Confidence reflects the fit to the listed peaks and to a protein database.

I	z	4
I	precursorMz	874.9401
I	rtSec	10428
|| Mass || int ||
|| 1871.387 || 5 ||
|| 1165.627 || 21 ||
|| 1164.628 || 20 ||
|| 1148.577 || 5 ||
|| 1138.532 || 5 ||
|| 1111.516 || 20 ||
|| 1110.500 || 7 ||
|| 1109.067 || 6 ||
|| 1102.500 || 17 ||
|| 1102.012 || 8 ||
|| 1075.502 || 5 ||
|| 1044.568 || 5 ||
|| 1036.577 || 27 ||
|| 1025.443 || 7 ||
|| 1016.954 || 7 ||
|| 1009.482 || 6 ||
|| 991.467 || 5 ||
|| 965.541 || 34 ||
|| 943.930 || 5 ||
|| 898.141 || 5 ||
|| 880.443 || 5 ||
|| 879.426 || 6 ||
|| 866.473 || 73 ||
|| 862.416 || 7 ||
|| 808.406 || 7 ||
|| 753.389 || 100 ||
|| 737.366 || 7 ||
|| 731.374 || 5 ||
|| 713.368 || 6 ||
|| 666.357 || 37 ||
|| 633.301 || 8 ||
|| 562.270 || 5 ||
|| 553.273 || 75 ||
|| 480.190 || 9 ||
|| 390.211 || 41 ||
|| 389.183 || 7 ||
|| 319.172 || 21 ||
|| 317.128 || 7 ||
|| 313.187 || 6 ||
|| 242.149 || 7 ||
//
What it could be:
1. EKMTQIMFETFNSPAMYVAIQAVLSLYASGR: 0.99
Formula: C157H246N38O46S3; Calculated monoisotopic mass: 3495.7241 Da; Precursor mass error: +2.1 ppm; Bond coverage: 16 of 30; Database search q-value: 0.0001; Order not shown by the fragments: E1-M3, T4-I6, T10-M16, Y17-A19, S29-R31
Annotated peaks:
internal QI: 242.15
internal AIQ: 313.19
y3: 319.17
b3: 389.18
y4: 390.21
y5: 553.27
internal PAMYV: 562.27
y6: 666.36
b6-H2O: 713.37
b6: 731.37
y7: 753.39
b7: 862.42
y8: 866.47
b16++: 943.93
y9: 965.54
b8-H2O: 991.47
b8: 1009.48
b17-NH3++: 1016.95
y10: 1036.58
b19-NH3++: 1102.01
b19++: 1110.50
b9: 1138.53
y11: 1164.63
y11 isotope: 1165.63

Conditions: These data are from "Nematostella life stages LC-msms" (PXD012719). Sample source (organism): Nematostella vectensis. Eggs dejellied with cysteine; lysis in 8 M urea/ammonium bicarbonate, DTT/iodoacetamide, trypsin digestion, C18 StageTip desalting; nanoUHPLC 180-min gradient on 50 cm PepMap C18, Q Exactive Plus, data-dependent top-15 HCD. The proteins underwent trypsin digestion. The peptide ions were fragmented by HCD.